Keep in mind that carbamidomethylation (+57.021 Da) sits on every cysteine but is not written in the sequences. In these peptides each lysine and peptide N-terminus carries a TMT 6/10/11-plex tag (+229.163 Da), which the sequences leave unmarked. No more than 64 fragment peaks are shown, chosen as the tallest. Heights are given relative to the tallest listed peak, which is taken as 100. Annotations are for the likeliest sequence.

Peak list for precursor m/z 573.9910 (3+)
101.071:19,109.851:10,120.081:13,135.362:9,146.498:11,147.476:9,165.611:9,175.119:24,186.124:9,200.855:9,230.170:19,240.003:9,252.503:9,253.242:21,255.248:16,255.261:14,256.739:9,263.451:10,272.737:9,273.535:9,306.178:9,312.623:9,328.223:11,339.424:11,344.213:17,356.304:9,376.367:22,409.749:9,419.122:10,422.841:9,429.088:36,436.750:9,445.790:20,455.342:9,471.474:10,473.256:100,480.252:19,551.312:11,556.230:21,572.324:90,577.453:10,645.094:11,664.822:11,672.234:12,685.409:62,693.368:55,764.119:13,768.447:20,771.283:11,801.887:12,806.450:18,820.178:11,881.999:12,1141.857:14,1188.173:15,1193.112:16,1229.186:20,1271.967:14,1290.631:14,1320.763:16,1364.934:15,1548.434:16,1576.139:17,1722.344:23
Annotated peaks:
  101.071 Imm-Q
  120.081 Imm-F
  175.119 y1
  230.170 cleaved tag
  344.213 b1
  473.256 b2
  480.252 y4
  572.324 b3
  685.409 b4
  693.368 y6
  768.447 b5-H2O
  806.450 y7
Rank 1: NEVLTQLNVAFSR - confident, 99%
Elemental formula: C73[13C]4H127N20[15N]O23
Mass error: -0.4 ppm
Explained intensity: 40%
Protein match: NADPH--cytochrome P450 reductase (POR, A0A3Q2CN51)
Protein's organism: Cyprinodon variegatus
Observed mass: 1718.951 Da
Order taken from the database: T5-Q6, N8-V9, A10-S12

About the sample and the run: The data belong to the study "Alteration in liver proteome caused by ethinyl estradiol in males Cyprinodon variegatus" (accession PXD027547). In terms of species, the sample is from Cyprinodon variegatus. Experimental condition: run type: fraction series; material: liver; sex: male; TMT mix: 5 ethinyl estradiol 100 ng/L pools and 5 solvent control (DMSO) pools; time: 7 days exposure. Protein digestion was performed with trypsin. Spectra from LTQ Orbitrap Elite.